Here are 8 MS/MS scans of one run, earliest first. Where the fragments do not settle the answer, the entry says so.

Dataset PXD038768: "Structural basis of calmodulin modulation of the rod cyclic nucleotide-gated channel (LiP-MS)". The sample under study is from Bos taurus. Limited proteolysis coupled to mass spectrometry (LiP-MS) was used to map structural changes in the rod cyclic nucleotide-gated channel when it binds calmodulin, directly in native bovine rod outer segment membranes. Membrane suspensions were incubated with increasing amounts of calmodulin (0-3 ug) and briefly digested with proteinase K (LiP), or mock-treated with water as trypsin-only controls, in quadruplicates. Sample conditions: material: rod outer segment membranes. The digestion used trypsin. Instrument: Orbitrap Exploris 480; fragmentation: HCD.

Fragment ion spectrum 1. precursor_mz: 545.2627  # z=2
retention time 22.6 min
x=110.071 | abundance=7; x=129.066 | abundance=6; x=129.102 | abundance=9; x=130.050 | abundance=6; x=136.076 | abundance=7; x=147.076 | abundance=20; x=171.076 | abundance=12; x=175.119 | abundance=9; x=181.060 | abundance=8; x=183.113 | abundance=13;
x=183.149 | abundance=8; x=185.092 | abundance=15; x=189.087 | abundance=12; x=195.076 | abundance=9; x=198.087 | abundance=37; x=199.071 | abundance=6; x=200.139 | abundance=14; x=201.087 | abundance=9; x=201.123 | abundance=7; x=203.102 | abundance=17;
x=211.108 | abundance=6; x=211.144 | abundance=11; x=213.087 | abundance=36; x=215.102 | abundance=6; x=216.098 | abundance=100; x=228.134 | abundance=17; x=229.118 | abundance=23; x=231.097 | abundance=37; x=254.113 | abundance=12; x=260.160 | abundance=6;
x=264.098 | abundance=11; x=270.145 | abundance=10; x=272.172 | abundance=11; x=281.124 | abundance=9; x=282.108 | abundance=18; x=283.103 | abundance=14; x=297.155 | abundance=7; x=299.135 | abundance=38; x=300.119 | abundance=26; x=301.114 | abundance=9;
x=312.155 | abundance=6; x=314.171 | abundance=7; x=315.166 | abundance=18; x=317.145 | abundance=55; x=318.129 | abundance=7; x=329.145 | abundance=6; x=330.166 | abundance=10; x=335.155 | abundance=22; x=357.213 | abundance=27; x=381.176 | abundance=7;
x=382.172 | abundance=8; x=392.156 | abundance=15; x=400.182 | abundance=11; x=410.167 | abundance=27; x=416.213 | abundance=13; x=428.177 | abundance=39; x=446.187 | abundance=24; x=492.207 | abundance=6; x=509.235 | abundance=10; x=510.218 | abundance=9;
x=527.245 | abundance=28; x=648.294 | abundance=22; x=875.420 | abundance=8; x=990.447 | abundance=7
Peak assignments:
m/z 175.119: y1 +R
m/z 648.294: y5
m/z 875.420: y7 +NI
m/z 990.447: y8 +D
m/z 215.102: b2 +VD
m/z 329.145: b3 +N
Top hit: VDNISEEQR - 0.75
Neutral mass: 1088.511 Da

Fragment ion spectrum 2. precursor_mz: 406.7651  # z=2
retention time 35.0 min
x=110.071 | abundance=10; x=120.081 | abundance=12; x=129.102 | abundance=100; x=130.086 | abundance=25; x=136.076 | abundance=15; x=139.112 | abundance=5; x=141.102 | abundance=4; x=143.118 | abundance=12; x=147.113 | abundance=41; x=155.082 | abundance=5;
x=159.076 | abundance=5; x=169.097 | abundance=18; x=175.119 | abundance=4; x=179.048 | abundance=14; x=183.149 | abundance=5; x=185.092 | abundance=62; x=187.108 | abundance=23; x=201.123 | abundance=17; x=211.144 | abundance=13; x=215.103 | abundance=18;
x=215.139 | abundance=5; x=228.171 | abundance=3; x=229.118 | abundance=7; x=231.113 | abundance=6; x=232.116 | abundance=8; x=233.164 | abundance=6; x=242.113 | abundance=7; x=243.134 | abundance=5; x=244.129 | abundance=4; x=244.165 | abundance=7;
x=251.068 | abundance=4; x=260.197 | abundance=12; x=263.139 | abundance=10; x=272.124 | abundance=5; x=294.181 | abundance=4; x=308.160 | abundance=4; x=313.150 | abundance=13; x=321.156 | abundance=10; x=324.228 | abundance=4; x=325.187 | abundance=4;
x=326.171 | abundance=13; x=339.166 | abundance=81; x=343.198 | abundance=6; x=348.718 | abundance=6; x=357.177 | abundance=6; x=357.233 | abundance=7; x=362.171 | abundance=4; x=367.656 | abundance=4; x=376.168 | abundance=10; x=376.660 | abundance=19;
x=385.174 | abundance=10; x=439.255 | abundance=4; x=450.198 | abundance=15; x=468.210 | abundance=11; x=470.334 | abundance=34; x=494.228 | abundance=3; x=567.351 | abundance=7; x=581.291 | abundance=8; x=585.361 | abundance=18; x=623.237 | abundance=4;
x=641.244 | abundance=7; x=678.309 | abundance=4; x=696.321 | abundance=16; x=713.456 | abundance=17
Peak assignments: none
Top hit: no reliable match
Neutral mass: 811.516 Da

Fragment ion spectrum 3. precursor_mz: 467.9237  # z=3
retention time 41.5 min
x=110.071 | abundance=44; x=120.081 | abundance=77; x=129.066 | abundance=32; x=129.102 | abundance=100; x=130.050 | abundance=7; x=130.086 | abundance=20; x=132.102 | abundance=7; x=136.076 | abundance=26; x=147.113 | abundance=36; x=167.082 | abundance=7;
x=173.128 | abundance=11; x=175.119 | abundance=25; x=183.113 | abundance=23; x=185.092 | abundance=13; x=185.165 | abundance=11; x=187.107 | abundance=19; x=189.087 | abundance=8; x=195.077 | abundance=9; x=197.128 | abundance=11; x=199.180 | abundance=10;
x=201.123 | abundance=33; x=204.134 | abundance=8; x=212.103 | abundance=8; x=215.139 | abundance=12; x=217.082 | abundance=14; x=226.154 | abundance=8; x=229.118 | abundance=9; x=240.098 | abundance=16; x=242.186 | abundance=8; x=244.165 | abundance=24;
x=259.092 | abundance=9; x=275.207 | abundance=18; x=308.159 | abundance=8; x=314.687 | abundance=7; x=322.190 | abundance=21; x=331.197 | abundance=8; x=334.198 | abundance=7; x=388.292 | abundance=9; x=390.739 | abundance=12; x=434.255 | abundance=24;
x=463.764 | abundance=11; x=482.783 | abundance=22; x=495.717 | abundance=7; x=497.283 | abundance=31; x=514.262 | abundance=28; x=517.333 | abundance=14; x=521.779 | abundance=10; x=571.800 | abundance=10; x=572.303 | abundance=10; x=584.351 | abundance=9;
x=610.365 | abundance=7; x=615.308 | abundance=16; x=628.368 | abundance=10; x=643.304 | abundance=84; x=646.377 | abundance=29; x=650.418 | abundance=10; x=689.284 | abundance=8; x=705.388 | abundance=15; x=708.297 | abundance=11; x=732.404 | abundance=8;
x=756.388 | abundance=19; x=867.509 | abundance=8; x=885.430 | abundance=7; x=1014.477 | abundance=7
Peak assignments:
m/z 147.113: y1 +K
m/z 244.165: y2 +P
m/z 463.764: y7^2+
m/z 571.800: y9^2+ +TD
m/z 129.102: y1-18
m/z 130.086: y1-17
m/z 226.154: y2-18
m/z 331.197: a3
m/z 110.071: immonium H
m/z 120.081: immonium F
m/z 572.303: y9^2+ iso1
Top hit: KETDFEHRIPK picked at isotope +2 - 0.75
Neutral mass: 1400.749 Da (M+2 peak)

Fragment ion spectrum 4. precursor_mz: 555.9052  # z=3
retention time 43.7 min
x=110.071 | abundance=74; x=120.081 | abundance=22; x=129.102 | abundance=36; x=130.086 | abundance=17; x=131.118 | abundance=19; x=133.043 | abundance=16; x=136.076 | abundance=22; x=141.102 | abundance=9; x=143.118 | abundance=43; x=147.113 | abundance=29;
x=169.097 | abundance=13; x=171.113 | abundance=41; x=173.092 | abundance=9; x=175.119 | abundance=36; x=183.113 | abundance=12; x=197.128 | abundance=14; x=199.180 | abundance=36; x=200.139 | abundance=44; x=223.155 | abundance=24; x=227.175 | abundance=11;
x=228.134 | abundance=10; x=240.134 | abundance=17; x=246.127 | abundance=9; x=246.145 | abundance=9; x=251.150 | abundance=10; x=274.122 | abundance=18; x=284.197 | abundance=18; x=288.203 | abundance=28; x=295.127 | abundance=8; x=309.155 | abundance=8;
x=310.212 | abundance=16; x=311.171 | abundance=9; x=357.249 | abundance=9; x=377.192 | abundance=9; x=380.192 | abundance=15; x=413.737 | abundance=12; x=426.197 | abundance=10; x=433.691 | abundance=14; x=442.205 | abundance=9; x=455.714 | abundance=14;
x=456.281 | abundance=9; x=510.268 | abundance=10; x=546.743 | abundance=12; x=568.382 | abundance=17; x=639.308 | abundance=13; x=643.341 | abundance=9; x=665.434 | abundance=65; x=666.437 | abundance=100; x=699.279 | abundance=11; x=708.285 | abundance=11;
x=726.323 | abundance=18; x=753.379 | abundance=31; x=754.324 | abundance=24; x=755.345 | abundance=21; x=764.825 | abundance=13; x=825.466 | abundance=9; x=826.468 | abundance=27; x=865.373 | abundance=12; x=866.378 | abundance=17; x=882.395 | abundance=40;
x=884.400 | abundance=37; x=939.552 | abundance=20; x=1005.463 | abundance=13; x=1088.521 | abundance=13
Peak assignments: none
Top hit: no confident match
Neutral mass: 1664.694 Da

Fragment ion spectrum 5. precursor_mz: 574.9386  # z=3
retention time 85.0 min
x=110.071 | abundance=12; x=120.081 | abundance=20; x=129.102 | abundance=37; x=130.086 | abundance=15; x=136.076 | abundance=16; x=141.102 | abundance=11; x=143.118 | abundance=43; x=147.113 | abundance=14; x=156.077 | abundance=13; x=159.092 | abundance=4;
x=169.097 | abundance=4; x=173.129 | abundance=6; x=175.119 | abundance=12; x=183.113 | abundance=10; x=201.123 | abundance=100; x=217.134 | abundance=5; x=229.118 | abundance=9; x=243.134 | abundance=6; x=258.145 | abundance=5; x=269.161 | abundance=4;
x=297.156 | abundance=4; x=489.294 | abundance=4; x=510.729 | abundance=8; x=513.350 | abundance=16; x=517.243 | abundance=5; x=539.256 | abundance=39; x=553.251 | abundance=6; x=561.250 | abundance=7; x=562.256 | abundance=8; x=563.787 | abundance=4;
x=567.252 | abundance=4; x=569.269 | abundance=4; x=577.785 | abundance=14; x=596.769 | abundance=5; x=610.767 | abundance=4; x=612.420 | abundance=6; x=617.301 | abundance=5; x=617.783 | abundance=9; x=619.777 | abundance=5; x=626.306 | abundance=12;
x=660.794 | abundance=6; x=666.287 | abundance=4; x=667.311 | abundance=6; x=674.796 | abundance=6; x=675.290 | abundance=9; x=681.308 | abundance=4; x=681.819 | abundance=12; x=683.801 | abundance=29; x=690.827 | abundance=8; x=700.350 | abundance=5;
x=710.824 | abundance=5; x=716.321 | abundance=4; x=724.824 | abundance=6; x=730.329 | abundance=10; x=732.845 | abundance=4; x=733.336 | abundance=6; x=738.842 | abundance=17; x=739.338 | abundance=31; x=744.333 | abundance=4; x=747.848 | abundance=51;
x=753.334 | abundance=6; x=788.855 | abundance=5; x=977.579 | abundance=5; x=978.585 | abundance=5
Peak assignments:
m/z 147.113: y1 +K
m/z 690.827: y11^2+
m/z 747.848: y12^2+ +N
m/z 229.118: b2 +DL
m/z 681.308: b11^2+
m/z 724.824: b12^2+ +S
m/z 788.855: b13^2+ +Q
m/z 129.102: y1-18
m/z 130.086: y1-17
m/z 258.145: y2-17
m/z 681.819: y11-18^2+
m/z 738.842: y12-18^2+
m/z 739.338: y12-17^2+
m/z 201.123: a2
m/z 569.269: precursor-17^3+
m/z 110.071: immonium H
m/z 136.076: immonium Y
Top hit: DLNEILVHYPESQK with a calcium ion in place of two protons (+37.947 Da); the site is not settled - 0.40
Neutral mass: 1721.794 Da

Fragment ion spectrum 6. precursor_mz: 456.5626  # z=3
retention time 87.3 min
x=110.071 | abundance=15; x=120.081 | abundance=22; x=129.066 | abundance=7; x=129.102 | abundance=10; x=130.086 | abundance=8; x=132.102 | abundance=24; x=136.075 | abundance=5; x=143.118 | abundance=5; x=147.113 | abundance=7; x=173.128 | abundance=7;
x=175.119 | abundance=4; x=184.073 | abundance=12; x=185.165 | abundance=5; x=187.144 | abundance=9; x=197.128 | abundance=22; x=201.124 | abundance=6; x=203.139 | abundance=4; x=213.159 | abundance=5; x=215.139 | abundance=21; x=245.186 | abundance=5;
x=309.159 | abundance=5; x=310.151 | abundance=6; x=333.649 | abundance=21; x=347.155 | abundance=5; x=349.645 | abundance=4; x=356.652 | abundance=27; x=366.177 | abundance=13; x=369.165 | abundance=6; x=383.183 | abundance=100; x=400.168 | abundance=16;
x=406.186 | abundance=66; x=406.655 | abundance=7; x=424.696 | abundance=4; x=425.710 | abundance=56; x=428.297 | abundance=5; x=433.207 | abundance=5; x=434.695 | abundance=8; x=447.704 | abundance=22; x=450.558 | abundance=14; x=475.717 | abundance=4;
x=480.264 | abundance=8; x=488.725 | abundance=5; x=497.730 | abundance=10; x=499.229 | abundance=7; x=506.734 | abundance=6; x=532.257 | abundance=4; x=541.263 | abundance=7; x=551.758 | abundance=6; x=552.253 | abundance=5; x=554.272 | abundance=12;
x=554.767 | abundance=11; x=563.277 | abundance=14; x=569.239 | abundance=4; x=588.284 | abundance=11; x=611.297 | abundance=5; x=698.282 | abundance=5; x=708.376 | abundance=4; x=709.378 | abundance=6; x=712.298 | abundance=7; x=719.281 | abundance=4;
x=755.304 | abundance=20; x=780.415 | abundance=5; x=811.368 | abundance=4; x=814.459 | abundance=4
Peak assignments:
m/z 147.113: y1 +K
m/z 506.734: y8^2+
m/z 563.277: y9^2+ +L
m/z 129.102: y1-18
m/z 130.086: y1-17
m/z 433.207: y7-18^2+
m/z 497.730: y8-18^2+
m/z 554.272: y9-18^2+
m/z 554.767: y9-17^2+
m/z 611.297: y10-17^2+
m/z 215.139: a2
m/z 450.558: precursor-18^3+
Top hit: EILEELQLNTK with a calcium ion in place of two protons (+37.947 Da); the site is not settled - 0.25
Neutral mass: 1366.666 Da

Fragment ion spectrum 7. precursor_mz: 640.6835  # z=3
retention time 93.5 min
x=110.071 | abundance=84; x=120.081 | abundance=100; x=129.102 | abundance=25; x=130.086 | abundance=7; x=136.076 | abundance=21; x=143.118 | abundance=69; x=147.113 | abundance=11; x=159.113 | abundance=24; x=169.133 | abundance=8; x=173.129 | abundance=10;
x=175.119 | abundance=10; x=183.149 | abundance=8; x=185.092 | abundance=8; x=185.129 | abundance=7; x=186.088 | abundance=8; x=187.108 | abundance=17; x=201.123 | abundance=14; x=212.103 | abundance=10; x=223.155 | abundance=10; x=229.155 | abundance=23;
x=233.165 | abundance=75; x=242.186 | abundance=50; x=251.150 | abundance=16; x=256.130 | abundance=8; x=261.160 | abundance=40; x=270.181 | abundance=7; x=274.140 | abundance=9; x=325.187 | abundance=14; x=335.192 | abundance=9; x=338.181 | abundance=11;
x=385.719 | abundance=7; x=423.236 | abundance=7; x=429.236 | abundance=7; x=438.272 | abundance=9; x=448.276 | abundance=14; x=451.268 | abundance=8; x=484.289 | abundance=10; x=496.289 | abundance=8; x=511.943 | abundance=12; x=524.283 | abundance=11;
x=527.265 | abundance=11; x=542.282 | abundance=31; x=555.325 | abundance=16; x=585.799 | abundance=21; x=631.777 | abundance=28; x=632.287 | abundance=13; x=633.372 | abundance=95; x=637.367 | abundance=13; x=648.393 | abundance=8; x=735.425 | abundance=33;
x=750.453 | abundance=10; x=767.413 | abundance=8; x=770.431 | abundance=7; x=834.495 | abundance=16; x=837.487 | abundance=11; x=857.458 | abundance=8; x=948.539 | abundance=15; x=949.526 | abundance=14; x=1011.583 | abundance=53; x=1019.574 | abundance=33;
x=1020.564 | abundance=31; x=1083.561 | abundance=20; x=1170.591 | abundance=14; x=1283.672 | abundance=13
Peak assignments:
m/z 175.119: y1 +R
m/z 423.236: y3 +FT
m/z 633.372: y5 +PL
m/z 770.431: y6 +H
m/z 385.719: y6^2+
m/z 857.458: y7 +S
m/z 429.236: y7^2+
m/z 1083.561: y9 +PE
m/z 542.282: y9^2+
m/z 1170.591: y10 +S
m/z 585.799: y10^2+
m/z 1283.672: y11 +L
m/z 767.413: y13^2+ +HL
m/z 187.108: b2 +SV
m/z 274.140: b3 +S
m/z 524.283: b5 +LH
m/z 637.367: b6 +L
m/z 750.453: b7 +L
m/z 837.487: b8 +S
m/z 256.130: b3-18
m/z 159.113: a2
m/z 496.289: a5
m/z 173.129: int SL-28
m/z 185.092: int SP
m/z 201.123: int SL
m/z 223.155: int LH-28
m/z 233.165: int LF-28
m/z 251.150: int LH
m/z 261.160: int LF
m/z 338.181: int SLH
m/z 451.268: int SLHL
m/z 110.071: immonium H
m/z 120.081: immonium F
Top hit: SVSLHLLSPESHPLFTR - 0.99
Formula: C87H138N24O25 | From protein: Cholinesterase (BCHE, P32749) | Protein's organism: Bos taurus | Neutral mass: 1919.029 Da

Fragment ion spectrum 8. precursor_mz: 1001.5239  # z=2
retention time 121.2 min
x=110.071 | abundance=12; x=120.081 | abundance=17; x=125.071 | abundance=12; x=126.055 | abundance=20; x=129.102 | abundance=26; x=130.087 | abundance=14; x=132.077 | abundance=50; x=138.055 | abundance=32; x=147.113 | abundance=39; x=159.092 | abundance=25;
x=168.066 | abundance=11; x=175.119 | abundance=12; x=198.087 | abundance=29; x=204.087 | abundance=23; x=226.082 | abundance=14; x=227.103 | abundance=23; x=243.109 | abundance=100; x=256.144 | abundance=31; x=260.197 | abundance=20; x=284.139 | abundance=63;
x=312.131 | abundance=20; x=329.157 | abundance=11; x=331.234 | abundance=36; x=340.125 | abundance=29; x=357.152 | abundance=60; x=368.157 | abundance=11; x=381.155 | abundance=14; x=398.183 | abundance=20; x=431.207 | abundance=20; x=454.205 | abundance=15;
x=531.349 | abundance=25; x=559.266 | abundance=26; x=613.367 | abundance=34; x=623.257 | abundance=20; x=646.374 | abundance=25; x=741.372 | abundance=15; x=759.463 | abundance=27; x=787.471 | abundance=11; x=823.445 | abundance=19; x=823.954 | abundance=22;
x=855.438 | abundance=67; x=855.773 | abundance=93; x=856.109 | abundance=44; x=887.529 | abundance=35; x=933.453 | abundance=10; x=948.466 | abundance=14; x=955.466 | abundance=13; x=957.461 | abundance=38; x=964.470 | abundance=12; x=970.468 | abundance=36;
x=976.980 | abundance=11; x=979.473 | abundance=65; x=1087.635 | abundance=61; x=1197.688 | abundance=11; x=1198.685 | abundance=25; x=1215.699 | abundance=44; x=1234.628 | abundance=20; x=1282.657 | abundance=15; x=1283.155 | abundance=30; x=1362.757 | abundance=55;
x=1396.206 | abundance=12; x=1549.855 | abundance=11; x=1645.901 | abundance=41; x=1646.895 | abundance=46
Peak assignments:
m/z 147.113: y1 +K
m/z 260.197: y2 +I
m/z 331.234: y3 +A
m/z 531.349: y5 +TV
m/z 646.374: y6 +D
m/z 759.463: y7 +I
m/z 887.529: y8 +Q
m/z 1087.635: y10 +SI
m/z 1215.699: y11 +Q
m/z 1362.757: y12 +F
m/z 1645.901: y14 +PW
m/z 823.445: y14^2+
m/z 243.109: b2 +(cam)-GQ
m/z 357.152: b3 +N
m/z 454.205: b4 +P
m/z 129.102: y1-18
m/z 130.087: y1-17
m/z 1197.688: y11-18
m/z 226.082: b2-17
m/z 340.125: b3-17
m/z 623.257: b5-17
m/z 329.157: a3
m/z 256.144: int PW-28
m/z 284.139: int PW
m/z 398.183: int NPW
m/z 431.207: int PWF
m/z 559.266: int PWFQ
m/z 120.081: immonium F
m/z 159.092: immonium W
m/z 1646.895: y14 iso1
Top hit: (cam)-GQNPWFQSIQIDTVAIK - 0.65
Neutral mass: 2001.033 Da